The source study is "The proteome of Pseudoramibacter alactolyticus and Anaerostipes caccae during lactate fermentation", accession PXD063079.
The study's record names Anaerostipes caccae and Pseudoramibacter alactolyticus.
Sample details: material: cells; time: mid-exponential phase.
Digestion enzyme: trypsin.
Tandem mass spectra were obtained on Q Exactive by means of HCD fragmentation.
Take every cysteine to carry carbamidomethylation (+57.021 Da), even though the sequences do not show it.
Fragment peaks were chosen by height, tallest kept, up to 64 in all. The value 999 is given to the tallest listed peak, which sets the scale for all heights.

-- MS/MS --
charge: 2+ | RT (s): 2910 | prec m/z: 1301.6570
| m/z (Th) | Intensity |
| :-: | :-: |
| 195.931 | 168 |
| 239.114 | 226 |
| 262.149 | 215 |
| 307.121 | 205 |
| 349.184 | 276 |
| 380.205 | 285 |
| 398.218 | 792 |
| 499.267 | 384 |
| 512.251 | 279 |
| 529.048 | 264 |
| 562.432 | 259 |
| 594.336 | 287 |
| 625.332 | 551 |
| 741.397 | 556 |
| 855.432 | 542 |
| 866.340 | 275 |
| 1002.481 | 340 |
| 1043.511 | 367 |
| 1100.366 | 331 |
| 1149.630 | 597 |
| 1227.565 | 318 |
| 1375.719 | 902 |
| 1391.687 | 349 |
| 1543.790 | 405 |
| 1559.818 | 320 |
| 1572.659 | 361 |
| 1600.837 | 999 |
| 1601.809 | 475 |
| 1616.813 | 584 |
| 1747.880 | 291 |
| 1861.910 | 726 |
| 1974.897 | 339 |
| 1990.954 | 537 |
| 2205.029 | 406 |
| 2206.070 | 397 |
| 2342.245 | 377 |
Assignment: FLHTLENM(ox)GPAPEPNLTVLYSSR (prob. 98%)
Monoisotopic mass: 2601.2897 Da
Precursor error: +3.7 ppm
Intensity explained: 66%
Organism: Pseudoramibacter alactolyticus
Residues the ladder does not order: F1-H3, P10-A11, P12-E13, P14-V18, S22-R23
Interpreted peaks:
- 239.114: HT internal
- 262.149: y2
- 349.184: y3
- 380.205: b3-H2O
- 398.218: b3
- 499.267: b4
- 512.251: y4
- 594.336: b5-H2O
- 625.332: y5
- 741.397: b6
- 855.432: b7
- 1002.481: b8
- 1043.511: y19-H2O++
- 1149.630: y10
- 1227.565: b11
- 1375.719: y12
- 1543.790: y14
- 1600.837: y15
- 1747.880: y16
- 1861.910: y17
- 1990.954: y18